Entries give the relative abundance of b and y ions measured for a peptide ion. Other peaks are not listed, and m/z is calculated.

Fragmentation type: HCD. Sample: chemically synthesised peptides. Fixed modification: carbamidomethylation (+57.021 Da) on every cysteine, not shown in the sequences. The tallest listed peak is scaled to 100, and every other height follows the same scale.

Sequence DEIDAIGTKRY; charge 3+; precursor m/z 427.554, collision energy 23
182.081/1% "y1"
245.077/20% "b2"
284.166/1% "y4 2+"
312.677/3% "y5 2+"
338.182/1% "y2"
358.161/1% "b3"
369.219/3% "y6 2+"
404.737/9% "y7 2+"
462.251/47% "y8 2+"
466.277/1% "y3"
473.188/1% "b4"
518.793/100% "y9 2+"
544.225/1% "b5"
567.325/1% "y4"
583.314/4% "y10 2+"
624.346/6% "y5"
737.430/1% "y6"
808.468/1% "y7"
923.495/1% "y8"

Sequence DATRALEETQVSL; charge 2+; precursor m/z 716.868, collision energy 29
132.102/19% "y1"
187.071/8% "b2"
219.134/100% "y2"
288.119/3% "b3"
314.674/1% "b6 2+"
318.202/13% "y3"
379.196/4% "b7 2+"
443.717/18% "b8 2+"
444.220/11% "b4"
446.261/5% "y4"
494.241/33% "b9 2+"
515.257/8% "b5"
547.309/2% "y5"
558.270/17% "b10 2+"
607.804/20% "b11 2+"
628.341/42% "b6"
651.320/15% "b12 2+"
757.384/46% "b7"
886.427/57% "b8"
987.474/28% "b9"
1115.533/98% "b10"
1214.601/37% "b11"
1301.633/2% "b12"

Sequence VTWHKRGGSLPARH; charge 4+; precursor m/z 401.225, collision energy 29
156.077/24% "y1"
201.123/14% "b2"
240.638/69% "y4 2+"
308.172/2% "b8 3+"
312.178/11% "y2"
360.212/24% "y10 3+"
383.215/36% "y3"
404.732/2% "b6 2+"
405.899/70% "y11 3+"
407.228/4% "b11 3+"
461.754/13% "b8 2+"
467.925/55% "y12 3+"
475.768/8% "y9 2+"
480.268/100% "y4"
482.941/5% "b13 3+"
501.608/81% "y13 3+"
505.270/27% "b9 2+"
524.262/1% "b4"
539.815/79% "y10 2+"
561.812/17% "b10 2+"
593.352/2% "y5"
608.344/89% "y11 2+"
680.384/1% "y6"
701.384/4% "y12 2+"
794.427/3% "y8"
922.501/4% "b8"

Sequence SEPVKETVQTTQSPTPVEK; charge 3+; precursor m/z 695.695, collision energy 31
147.113/14% "y1"
217.082/72% "b2"
276.155/16% "y2"
314.135/5% "b3"
335.692/15% "y6 2+"
379.208/5% "y7 2+"
413.203/4% "b4"
472.277/70% "y4"
493.761/5% "y9 2+"
499.761/6% "b9 2+"
550.285/8% "b10 2+"
573.324/10% "y5"
600.809/5% "b11 2+"
670.377/92% "y6"
708.354/5% "b13 2+"
757.409/100% "y7"
771.388/7% "b7"
836.941/9% "y15 2+"
870.457/20% "b8"
885.468/43% "y8"
886.475/20% "y16 2+"
935.002/40% "y17 2+"
986.515/32% "y9"
998.515/9% "b9"
999.523/5% "y18 2+"
1087.563/24% "y10"
1099.563/5% "b10"
1200.611/6% "b11"
1215.622/6% "y11"
1415.701/5% "b13"
1415.738/5% "y13"

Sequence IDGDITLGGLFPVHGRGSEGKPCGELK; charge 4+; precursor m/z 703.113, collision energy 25
147.113/4% "y1"
229.118/43% "b2"
260.197/10% "y2"
286.140/11% "b3"
352.176/2% "y6 2+"
401.167/52% "b4"
444.734/2% "y8 2+"
504.584/2% "y14 3+"
514.251/12% "b5"
550.298/1% "b16 3+"
569.306/2% "b17 3+"
569.958/24% "y16 3+"
615.298/12% "b6"
618.981/18% "y17 3+"
656.676/5% "y18 3+"
659.333/1% "y12 2+"
660.338/1% "b20 3+"
675.683/20% "y19 3+"
687.843/6% "y13 2+"
694.690/100% "y20 3+"
728.383/7% "b7"
732.385/49% "y21 3+"
756.373/8% "y14 2+"
766.067/85% "y22 3+"
785.404/2% "b8"
803.762/19% "y23 3+"
805.907/3% "y15 2+"
842.104/5% "y24 3+"
842.425/12% "b9"
850.752/2% "b25 3+"
854.433/57% "y16 2+"
861.111/37% "y25 3+"
888.446/2% "b26 3+"
888.461/2% "y8"
899.454/35% "y26 3+"
927.968/19% "y17 2+"
955.509/4% "b10"
961.492/2% "b19 2+"
984.510/4% "y18 2+"
1013.020/8% "y19 2+"
1041.531/37% "y20 2+"
1098.073/9% "y21 2+"
1148.597/6% "y22 2+"
1161.557/1% "y11"

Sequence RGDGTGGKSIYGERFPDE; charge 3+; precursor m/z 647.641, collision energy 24
148.060/11% "y1"
263.087/2% "y2"
329.157/17% "b3"
360.140/28% "y3"
365.186/17% "b8 2+"
386.178/3% "b4"
408.702/60% "b9 2+"
465.244/85% "b10 2+"
487.226/8% "b5"
506.722/12% "y8 2+"
507.209/14% "y4"
544.247/11% "b6"
546.775/37% "b11 2+"
563.264/3% "y9 2+"
575.286/6% "b12 2+"
601.269/48% "b7"
606.780/5% "y10 2+"
639.807/9% "b13 2+"
663.310/11% "y5"
670.828/5% "y11 2+"
717.858/19% "b14 2+"
729.364/46% "b8"
791.392/33% "b15 2+"
792.352/13% "y6"
806.884/12% "y15 2+"
816.396/6% "b9"
849.374/86% "y7"
892.908/2% "y17 2+"
897.432/12% "b17 2+"
929.480/2% "b10"
1012.437/100% "y8"
1125.521/17% "y9"
1212.553/23% "y10"

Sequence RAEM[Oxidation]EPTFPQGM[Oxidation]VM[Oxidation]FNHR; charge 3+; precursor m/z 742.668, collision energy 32
175.119/32% "y1"
312.178/14% "y2"
317.137/4% "b5 2+"
357.188/3% "b3"
416.187/10% "b7 2+"
426.221/6% "y3"
504.223/5% "b4"
512.229/11% "y8 2+"
573.289/19% "y4"
624.784/49% "y10 2+"
630.788/10% "b11 2+"
633.266/44% "b5"
698.318/5% "y11 2+"
720.325/21% "y5"
819.393/26% "y6"
831.367/54% "b7"
978.435/100% "b8"
1023.450/26% "y8"
1151.508/6% "y9"
1248.561/13% "y10"

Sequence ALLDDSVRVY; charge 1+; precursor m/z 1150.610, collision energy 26
298.213/1% "b3"
413.239/1% "b4"
437.251/4% "y3"
528.266/2% "b5"
536.319/5% "y4"
615.298/3% "b6"
623.351/96% "y5"
714.367/3% "b7"
738.378/100% "y6"
870.468/26% "b8"
966.489/2% "y8"
969.536/33% "b9"

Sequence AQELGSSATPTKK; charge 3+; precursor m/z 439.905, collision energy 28
147.113/12% "y1"
200.103/78% "b2"
237.158/19% "y4 2+"
275.208/7% "y2"
287.682/10% "y5 2+"
323.200/3% "y6 2+"
329.146/20% "b3"
366.716/10% "y7 2+"
376.255/6% "y3"
410.232/28% "y8 2+"
438.743/52% "y9 2+"
442.230/4% "b4"
473.308/100% "y4"
495.285/52% "y10 2+"
499.251/4% "b5"
559.806/98% "y11 2+"
574.356/36% "y5"
586.283/2% "b6"
586.301/2% "b12 2+"
623.836/8% "y12 2+"
645.393/23% "y6"
673.315/5% "b7"
732.425/28% "y7"
744.352/4% "b8"
819.457/14% "y8"
876.479/52% "y9"
989.563/4% "y10"

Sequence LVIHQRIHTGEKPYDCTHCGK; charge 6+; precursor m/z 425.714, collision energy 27
147.113/15% "y1"
204.134/15% "y2"
213.160/34% "b2"
364.165/44% "y3"
379.820/91% "y9 3+"
381.655/19% "y6 2+"
439.168/20% "y7 2+"
484.540/14% "y12 3+"
501.224/26% "y4"
520.700/32% "y8 2+"
569.226/100% "y9 2+"
602.271/12% "y5"
653.637/8% "y16 3+"
696.323/14% "y17 3+"
762.302/12% "y6"
776.830/7% "y13 2+"
877.329/17% "y7"
1137.445/7% "y9"